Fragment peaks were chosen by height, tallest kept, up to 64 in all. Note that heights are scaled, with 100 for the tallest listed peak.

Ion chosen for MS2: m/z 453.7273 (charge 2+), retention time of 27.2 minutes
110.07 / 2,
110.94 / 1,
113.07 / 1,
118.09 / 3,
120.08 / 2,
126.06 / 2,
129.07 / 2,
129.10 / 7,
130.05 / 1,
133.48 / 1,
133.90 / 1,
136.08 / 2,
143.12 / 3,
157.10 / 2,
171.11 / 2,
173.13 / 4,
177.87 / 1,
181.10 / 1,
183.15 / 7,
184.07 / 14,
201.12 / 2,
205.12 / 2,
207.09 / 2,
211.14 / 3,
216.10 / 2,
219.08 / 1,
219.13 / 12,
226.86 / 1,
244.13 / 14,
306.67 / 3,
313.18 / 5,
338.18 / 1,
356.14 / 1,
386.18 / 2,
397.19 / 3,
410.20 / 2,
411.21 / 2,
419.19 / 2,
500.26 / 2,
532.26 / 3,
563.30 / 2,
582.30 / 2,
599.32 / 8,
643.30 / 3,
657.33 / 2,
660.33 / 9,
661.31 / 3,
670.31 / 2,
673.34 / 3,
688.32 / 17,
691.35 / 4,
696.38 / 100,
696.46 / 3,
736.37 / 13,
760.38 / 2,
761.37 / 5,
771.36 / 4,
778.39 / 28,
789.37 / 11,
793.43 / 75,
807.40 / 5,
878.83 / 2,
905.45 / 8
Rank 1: GASQRGMTV
Conf.: high, 99%
Close rivals: none
Molecular formula: C35H63N13O13S; Theoretical neutral mass: 905.4389 Da; Mass error: +1.3 ppm; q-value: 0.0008; Protein: Calponin-1 (CNN1, P51911); Position in protein: 252-260; Organism: Homo sapiens; Neutral mass: 905.440 Da
Labelled peaks:
mz,ion
778.39,y7
688.32,b7
219.13,y2
789.37,b8
660.33,a7
761.37,a8
771.36,b8-H2O
691.35,y6
118.09,y1
673.34,y6-H2O
216.10,b3
201.12,y2-H2O
500.26,b5
760.38,y7-H2O
129.07,b2
386.18,b8-H2O++
563.30,y5
670.31,b7-H2O

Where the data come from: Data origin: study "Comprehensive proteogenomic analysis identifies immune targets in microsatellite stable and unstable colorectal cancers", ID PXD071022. The sample was obtained from Homo sapiens. Conditions of this sample: material: primary tumor tissue (colon); clinical group: mucinous adenocarcinoma; extract: HLA class I peptides (W6/32 immunoprecipitation). The peptides were measured without protease digestion. Recorded on Orbitrap Ascend.